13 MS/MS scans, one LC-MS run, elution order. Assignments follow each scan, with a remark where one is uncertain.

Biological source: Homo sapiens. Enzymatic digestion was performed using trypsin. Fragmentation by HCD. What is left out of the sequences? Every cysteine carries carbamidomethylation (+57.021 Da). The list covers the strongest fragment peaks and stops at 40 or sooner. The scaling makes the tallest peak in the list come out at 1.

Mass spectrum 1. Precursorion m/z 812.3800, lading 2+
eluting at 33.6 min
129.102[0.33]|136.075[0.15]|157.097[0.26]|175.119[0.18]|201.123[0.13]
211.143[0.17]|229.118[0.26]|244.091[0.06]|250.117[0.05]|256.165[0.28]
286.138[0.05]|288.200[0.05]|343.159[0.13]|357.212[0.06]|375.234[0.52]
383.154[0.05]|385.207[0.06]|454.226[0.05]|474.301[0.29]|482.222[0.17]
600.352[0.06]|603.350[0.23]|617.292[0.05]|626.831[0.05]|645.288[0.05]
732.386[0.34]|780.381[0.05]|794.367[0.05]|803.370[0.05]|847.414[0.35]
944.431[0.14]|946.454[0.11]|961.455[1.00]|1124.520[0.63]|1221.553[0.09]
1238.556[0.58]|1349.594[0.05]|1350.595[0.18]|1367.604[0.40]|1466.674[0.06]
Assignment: GVVENYNDEEVSIR with an M+1 precursor
Posterior probability: 90%
Assignments: y1 at 175.119, y2 at 288.200, y3 at 375.234, y4 at 474.301, y5 at 603.350, y6 at 732.386, y7 at 847.414, y8 at 961.455, y9 at 1124.520, y10 at 1238.556, y11 at 1367.604, y12 at 1466.674, b2 at 157.097, b3 at 256.165, b4 at 385.207, y8-NH3 at 944.431, y11-H2O at 1349.594, b5-NH3 at 482.222, b6-NH3 at 645.288, a2 at 129.102, a4 at 357.212, precursor-NH3++ at 803.370, internal SI at 201.123, internal VE at 229.118, internal EN at 244.091, internal VEN at 343.159, immonium Y at 136.075, y11-H2O isotope at 1350.595

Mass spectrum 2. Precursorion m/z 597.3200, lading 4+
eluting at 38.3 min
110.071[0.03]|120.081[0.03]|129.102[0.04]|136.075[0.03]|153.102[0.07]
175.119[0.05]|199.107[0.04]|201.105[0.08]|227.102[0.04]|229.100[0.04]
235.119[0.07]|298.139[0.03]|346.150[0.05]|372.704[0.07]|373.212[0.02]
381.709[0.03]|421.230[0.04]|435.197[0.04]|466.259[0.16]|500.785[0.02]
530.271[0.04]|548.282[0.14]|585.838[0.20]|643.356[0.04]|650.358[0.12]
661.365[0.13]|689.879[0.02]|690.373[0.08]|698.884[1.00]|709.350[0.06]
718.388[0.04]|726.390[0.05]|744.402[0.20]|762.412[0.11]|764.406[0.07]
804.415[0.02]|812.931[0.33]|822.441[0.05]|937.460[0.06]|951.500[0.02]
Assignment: HPEAILTPMPEGLSQQQVVRR
Posterior probability: 99%
Assignments: y1 at 175.119, y8++ at 500.785, y10++ at 585.838, y11++ at 650.358, y12++ at 698.884, y12+++ at 466.259, y13++ at 764.406, y14++ at 812.931, b2 at 235.119, b4 at 435.197, b5 at 548.282, b6 at 661.365, b7 at 762.412, b7++ at 381.709, y12-H2O++ at 689.879, y12-NH3++ at 690.373, y14-NH3++ at 804.415, b3-H2O at 346.150, b5-H2O at 530.271, b6-H2O at 643.356, b7-H2O at 744.402, b7-H2O++ at 372.704, b8-H2O++ at 421.230, internal TP at 199.107, internal PM-CO at 201.105, internal PE at 227.102, internal PM at 229.100, internal PEA at 298.139, immonium H at 110.071

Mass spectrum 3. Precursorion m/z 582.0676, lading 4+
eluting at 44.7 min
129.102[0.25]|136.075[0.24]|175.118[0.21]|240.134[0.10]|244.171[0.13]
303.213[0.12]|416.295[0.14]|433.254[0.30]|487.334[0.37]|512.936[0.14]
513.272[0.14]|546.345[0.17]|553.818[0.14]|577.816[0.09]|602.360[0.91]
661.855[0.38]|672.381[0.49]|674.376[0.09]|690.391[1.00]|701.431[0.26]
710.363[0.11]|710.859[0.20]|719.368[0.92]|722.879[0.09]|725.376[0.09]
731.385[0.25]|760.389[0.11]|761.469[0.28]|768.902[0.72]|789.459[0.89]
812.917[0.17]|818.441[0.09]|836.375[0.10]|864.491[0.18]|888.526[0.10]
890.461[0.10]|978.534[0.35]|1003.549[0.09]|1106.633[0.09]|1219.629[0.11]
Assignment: RYILGSVVDSEKNYVDALKR
Posterior probability: 99%
Assignments: y1 at 175.118, y2 at 303.213, y3 at 416.295, y4 at 487.334, y4++ at 244.171, y5 at 602.360, y6 at 701.431, y7 at 864.491, y8 at 978.534, y9 at 1106.633, y9++ at 553.818, y11++ at 661.855, y12++ at 719.368, y13++ at 768.902, y13+++ at 512.936, y14++ at 818.441, y16++ at 890.461, b3 at 433.254, b6 at 690.391, b7 at 789.459, b8 at 888.526, b9 at 1003.549, b11 at 1219.629, b13++ at 731.385, b14++ at 812.917, y12-H2O++ at 710.363, y12-NH3++ at 710.859, y13-NH3++ at 760.389, b6-H2O at 672.381, b13-NH3++ at 722.879, a7 at 761.469, precursor-NH3++++ at 577.816, immonium Y at 136.075, y13+++ isotope at 513.272

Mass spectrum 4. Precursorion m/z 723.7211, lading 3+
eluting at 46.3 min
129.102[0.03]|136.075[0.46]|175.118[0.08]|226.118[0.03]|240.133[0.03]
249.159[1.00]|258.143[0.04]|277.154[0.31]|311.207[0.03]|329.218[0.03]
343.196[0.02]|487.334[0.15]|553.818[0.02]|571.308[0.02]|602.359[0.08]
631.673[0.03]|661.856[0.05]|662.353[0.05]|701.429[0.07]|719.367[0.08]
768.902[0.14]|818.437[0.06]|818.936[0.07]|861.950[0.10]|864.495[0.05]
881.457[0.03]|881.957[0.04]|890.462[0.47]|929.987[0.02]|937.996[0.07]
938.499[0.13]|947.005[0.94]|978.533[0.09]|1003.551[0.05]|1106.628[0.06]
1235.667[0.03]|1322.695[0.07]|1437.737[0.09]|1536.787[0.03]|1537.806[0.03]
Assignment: YILGSVVDSEKNYVDALKR
Posterior probability: 99%
Assignments: y1 at 175.118, y4 at 487.334, y5 at 602.359, y6 at 701.429, y7 at 864.495, y8 at 978.533, y9 at 1106.628, y9++ at 553.818, y10 at 1235.667, y11 at 1322.695, y11++ at 661.856, y12 at 1437.737, y12++ at 719.367, y13 at 1536.787, y13++ at 768.902, y14++ at 818.437, y15++ at 861.950, y16++ at 890.462, y17++ at 947.005, y17+++ at 631.673, y18++ at 1003.551, b2 at 277.154, y16-H2O++ at 881.457, y16-NH3++ at 881.957, y17-H2O++ at 937.996, y17-NH3++ at 938.499, a2 at 249.159, internal EK-H2O at 240.133, internal EK at 258.143, internal GSVV at 343.196, immonium Y at 136.075, y11++ isotope at 662.353, y14++ isotope at 818.936

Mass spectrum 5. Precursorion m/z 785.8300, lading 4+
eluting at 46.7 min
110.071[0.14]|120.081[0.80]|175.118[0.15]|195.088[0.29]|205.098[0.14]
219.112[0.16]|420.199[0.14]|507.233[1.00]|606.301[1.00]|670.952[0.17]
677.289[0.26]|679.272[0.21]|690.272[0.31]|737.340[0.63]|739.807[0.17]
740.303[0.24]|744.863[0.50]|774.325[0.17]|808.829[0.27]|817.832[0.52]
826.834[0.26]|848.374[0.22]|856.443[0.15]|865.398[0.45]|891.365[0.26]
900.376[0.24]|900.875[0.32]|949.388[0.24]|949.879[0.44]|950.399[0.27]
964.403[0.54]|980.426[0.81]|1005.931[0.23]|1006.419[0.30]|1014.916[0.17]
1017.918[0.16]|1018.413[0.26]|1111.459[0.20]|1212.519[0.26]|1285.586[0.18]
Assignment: GHNDGEDSLTHTDVSSFQTMDQMVSNMR with an M+1 precursor
Posterior probability: 90%
Assignments: y1 at 175.118, y3 at 420.199, y4 at 507.233, y5 at 606.301, y6 at 737.340, y7 at 865.398, y8 at 980.426, y9 at 1111.459, y10 at 1212.519, b2 at 195.088, b13++ at 690.272, b14++ at 739.807, b16++ at 826.834, b17++ at 900.376, b18++ at 964.403, b19++ at 1014.916, y7-NH3 at 848.374, b15-H2O++ at 774.325, b16-H2O++ at 817.832, b17-H2O++ at 891.365, b19-H2O++ at 1005.931, b19-NH3++ at 1006.419, immonium H at 110.071, immonium F at 120.081, b14++ isotope at 740.303, b17++ isotope at 900.875

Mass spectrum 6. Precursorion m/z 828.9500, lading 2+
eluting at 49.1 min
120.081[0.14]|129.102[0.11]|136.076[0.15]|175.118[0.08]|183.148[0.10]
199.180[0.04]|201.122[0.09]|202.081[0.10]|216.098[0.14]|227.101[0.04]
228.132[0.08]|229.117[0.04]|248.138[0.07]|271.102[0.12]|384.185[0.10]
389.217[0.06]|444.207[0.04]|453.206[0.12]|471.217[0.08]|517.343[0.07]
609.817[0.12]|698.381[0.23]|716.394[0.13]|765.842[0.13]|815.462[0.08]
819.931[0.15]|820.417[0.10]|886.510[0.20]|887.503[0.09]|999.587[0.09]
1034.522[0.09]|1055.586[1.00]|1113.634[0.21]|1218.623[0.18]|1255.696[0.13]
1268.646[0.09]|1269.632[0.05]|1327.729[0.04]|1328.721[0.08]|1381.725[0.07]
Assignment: TNLDVNLAVNNLLSR with an M+1 precursor
Posterior probability: 85%
Alternative assignments: NSSISIPFIPETPVR - 10%
Assignments, taking the likeliest candidate: y1 at 175.118, y6 at 716.394, y7 at 815.462, y8 at 886.510, y9 at 999.587, y10 at 1113.634, y12 at 1327.729, b2 at 216.098, b4 at 444.207, y6-H2O at 698.381, precursor-NH3++ at 819.931, y12 isotope at 1328.721

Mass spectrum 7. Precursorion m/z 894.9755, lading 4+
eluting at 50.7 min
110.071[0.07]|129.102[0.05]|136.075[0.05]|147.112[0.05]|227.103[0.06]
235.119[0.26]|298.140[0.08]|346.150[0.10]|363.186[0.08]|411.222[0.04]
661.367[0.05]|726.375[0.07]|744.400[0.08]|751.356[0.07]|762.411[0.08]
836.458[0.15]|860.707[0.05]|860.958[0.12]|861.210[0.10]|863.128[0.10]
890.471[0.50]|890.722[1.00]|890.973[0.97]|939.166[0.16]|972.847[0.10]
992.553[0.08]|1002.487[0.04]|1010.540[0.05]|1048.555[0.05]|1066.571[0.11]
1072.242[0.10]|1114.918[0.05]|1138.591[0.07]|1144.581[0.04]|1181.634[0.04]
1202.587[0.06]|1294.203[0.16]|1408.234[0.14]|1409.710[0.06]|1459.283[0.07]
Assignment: HPEAILTPMPEGLSQQQVVRRYILGSVVDSEK
Posterior probability: 60%
Alternative assignments: none of these - 40%
Assignments: y1 at 147.112, y3 at 363.186, y23++ at 1294.203, y23+++ at 863.128, y25++ at 1408.234, y25+++ at 939.166, y26+++ at 972.847, y27+++ at 1010.540, y30+++ at 1114.918, y31++++ at 860.707, b2 at 235.119, b6 at 661.367, b7 at 762.411, b29+++ at 1072.242, y1-H2O at 129.102, b3-H2O at 346.150, b7-H2O at 744.400, precursor-H2O++++ at 890.471, precursor-NH3++++ at 890.722, internal PE at 227.103, internal PEA at 298.140, internal PEAI at 411.222, immonium H at 110.071, immonium Y at 136.075, y31++++ isotope at 860.958, y31++++ 2nd isotope at 861.210, precursor-NH3++++ isotope at 890.973

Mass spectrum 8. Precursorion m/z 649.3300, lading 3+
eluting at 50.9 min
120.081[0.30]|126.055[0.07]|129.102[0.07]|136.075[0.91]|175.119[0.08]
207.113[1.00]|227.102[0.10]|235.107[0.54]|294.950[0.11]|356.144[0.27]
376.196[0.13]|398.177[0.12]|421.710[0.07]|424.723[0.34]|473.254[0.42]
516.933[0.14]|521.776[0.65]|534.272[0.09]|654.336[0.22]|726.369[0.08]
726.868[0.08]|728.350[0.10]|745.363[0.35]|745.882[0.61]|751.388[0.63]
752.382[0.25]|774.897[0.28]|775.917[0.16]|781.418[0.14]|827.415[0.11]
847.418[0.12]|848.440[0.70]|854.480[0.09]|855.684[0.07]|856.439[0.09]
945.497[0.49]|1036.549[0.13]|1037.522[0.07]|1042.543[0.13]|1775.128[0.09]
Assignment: SAPWNSFLPPPPPMPGPR with an M+1 precursor
Posterior probability: 90%
Assignments: y1 at 175.119, y6 at 654.336, y7 at 751.388, y7++ at 376.196, y8 at 848.440, y8++ at 424.723, y9 at 945.497, y9++ at 473.254, y10 at 1042.543, y10++ at 521.776, y14++ at 752.382, internal SF-CO at 207.113, internal SF at 235.107, internal PWN at 398.177, internal PWNSFL at 745.363, immonium F at 120.081

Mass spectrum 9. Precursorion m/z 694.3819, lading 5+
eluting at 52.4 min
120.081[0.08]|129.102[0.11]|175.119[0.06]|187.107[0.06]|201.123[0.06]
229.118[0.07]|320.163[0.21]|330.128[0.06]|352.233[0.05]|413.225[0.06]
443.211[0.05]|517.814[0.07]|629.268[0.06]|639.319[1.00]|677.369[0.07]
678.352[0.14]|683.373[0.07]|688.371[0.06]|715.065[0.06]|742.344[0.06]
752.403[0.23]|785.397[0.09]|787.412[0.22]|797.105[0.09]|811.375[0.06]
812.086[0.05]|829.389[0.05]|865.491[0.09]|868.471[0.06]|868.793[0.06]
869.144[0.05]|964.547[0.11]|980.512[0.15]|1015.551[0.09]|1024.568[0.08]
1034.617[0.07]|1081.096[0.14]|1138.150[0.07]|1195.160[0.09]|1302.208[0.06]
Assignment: KKPHIVISMPQDFRPVSSIIDVDILPETHR
Posterior probability: 90%
Assignments: y1 at 175.119, y3 at 413.225, y5 at 639.319, y5++ at 320.163, y6 at 752.403, y7 at 865.491, y8 at 980.512, y21+++ at 812.086, b2++ at 129.102, b6++ at 352.233, b9 at 1034.617, b9++ at 517.814, b18++ at 1024.568, b18+++ at 683.373, b19++ at 1081.096, b21++ at 1195.160, b21+++ at 797.105, b23++ at 1302.208, b23+++ at 868.471, b18-H2O++ at 1015.551, internal VS at 187.107, internal IS at 201.123, internal ID at 229.118, internal DVD at 330.128, internal IDVD at 443.211, immonium F at 120.081

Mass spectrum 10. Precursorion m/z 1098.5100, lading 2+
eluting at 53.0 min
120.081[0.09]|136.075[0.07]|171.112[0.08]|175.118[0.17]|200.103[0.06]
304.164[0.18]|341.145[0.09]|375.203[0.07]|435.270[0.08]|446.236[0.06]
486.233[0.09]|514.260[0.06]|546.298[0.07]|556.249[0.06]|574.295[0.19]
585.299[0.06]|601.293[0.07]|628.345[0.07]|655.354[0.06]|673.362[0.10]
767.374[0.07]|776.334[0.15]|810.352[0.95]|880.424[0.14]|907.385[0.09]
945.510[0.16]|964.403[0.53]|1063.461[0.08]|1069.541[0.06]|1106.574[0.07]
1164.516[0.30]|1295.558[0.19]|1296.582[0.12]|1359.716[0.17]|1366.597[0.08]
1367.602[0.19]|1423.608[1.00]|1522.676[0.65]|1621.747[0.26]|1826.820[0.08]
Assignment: VAAQGFVVGAMTVGMGYSMYR with an M+1 precursor
Posterior probability: 90%
Assignments: y1 at 175.118, y4 at 556.249, y6 at 776.334, y7 at 907.385, y8 at 964.403, y9 at 1063.461, y10 at 1164.516, y11 at 1295.558, y12 at 1366.597, y13 at 1423.608, y14 at 1522.676, y15 at 1621.747, b2 at 171.112, b6 at 574.295, b7 at 673.362, b7-H2O at 655.354, a6 at 546.298, internal AQ at 200.103, internal GFV at 304.164, immonium F at 120.081, immonium Y at 136.075, y12 isotope at 1367.602

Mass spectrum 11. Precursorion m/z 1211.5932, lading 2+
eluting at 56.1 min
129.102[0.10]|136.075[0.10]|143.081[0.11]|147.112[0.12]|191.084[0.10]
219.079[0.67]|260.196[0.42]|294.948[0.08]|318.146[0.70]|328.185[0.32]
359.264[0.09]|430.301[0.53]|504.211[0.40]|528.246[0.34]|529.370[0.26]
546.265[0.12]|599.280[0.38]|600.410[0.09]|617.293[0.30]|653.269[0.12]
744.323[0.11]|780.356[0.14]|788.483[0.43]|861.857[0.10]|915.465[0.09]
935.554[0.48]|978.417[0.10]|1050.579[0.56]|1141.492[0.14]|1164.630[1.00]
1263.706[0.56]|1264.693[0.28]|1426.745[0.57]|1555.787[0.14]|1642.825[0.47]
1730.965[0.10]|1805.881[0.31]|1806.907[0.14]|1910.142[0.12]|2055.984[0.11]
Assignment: SMVLDAYSEYVNN(deam)FSTAVAVLK
Posterior probability: 98%
Assignments: y1 at 147.112, y2 at 260.196, y3 at 359.264, y4 at 430.301, y5 at 529.370, y6 at 600.410, y8 at 788.483, y9 at 935.554, y10 at 1050.579, y11 at 1164.630, y13 at 1426.745, y14 at 1555.787, y15 at 1642.825, y16 at 1805.881, b2 at 219.079, b3 at 318.146, b6 at 617.293, b7 at 780.356, y1-H2O at 129.102, b5-H2O at 528.246, b6-H2O at 599.280, b9-H2O at 978.417, b10-H2O at 1141.492, a2 at 191.084, internal VLD at 328.185, immonium Y at 136.075

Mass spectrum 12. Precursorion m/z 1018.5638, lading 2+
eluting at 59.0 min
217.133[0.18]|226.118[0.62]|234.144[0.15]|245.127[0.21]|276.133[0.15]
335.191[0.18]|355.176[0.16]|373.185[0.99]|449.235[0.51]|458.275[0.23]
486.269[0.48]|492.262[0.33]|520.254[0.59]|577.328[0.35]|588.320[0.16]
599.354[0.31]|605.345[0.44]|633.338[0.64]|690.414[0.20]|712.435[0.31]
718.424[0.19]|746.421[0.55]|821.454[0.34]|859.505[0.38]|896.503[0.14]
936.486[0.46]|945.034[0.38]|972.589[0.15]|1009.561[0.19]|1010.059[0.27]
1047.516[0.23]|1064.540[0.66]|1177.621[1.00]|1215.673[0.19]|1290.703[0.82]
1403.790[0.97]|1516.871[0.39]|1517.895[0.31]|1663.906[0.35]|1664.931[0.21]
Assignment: FPQFILLLQDMLKNTSK
Posterior probability: 99%
Assignments: y2 at 234.144, y3 at 335.191, y4 at 449.235, y5 at 577.328, y6 at 690.414, y7 at 821.454, y8 at 936.486, y9 at 1064.540, y10 at 1177.621, y11 at 1290.703, y12 at 1403.790, y13 at 1516.871, y15++ at 896.503, y16++ at 945.034, b2 at 245.127, b3 at 373.185, b4 at 520.254, b5 at 633.338, b6 at 746.421, b7 at 859.505, b8 at 972.589, b10 at 1215.673, y9-NH3 at 1047.516, b3-H2O at 355.176, a2 at 217.133, a4 at 492.262, a5 at 605.345, a6 at 718.424, precursor-H2O++ at 1009.561, precursor-NH3++ at 1010.059, internal PQ at 226.118, internal QF at 276.133, internal PQFI at 486.269, internal PQFIL at 599.354, internal PQFILL at 712.435

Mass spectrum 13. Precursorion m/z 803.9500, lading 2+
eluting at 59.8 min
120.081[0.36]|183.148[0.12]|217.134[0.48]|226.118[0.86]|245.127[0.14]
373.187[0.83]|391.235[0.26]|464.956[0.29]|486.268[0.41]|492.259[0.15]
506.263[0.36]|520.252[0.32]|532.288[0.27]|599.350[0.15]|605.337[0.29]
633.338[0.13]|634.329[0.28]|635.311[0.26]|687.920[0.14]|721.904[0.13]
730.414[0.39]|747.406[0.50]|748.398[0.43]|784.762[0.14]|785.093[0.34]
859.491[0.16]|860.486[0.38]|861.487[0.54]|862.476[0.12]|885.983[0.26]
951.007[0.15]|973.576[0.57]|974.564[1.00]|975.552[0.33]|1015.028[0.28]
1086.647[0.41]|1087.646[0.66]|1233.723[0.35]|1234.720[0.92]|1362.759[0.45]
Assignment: FPQFILLLQ(deam)DMLK
Posterior probability: 95%
Alternative assignments: FPQFILLLQDMLK with an M+1 precursor - 5%
Assignments, taking the likeliest candidate: y3 at 391.235, y4 at 506.263, y5 at 635.311, y6 at 748.398, y7 at 861.487, y8 at 974.564, y9 at 1087.646, y10 at 1234.720, y11 at 1362.759, y12++ at 730.414, b2 at 245.127, b3 at 373.187, b4 at 520.252, b5 at 633.338, b7 at 859.491, y12-NH3++ at 721.904, a2 at 217.134, a4 at 492.259, internal PQ at 226.118, internal PQFI at 486.268, internal PQFIL at 599.350, immonium F at 120.081